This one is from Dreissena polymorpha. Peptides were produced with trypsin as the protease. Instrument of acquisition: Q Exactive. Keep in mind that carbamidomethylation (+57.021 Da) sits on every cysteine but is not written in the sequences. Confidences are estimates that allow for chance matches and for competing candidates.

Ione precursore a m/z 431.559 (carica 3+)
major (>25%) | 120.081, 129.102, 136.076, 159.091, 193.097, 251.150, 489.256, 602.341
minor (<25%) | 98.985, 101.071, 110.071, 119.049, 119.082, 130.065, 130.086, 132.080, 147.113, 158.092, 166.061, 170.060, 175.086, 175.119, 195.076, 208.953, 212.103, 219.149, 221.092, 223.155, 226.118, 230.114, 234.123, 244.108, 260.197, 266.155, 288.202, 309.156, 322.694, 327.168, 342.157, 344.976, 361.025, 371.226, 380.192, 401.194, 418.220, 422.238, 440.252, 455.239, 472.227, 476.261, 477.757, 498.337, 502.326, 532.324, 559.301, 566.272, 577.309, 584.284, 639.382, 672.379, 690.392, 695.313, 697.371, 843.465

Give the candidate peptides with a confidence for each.
1. GYTQGFHLELK (confident)

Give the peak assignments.
101.071 Imm-Q, 110.071 Imm-H, 120.081 Imm-F, 129.102 y1-H2O, 130.086 y1-NH3, 136.076 Imm-Y, 147.113 y1, 193.097 a2, 212.103 internal TQ-H2O, 221.092 b2, 230.114 internal TQ, 260.197 y2, 342.157 internal GFH, 371.226 y3-H2O, 380.192 internal HLE, 422.238 y7²⁺, 455.239 internal GFHL, 477.757 y8-NH3²⁺, 502.326 y4, 639.382 y5, 843.465 y7
Likely interfering peptide: IHPQTIIAGWR, 3+, precursor 431.25. Ions: 175.119 y1, 251.150 b2, 418.220 y3, 476.261 b4, 489.256 y4, 577.309 b5, 602.341 y5, 690.392 b6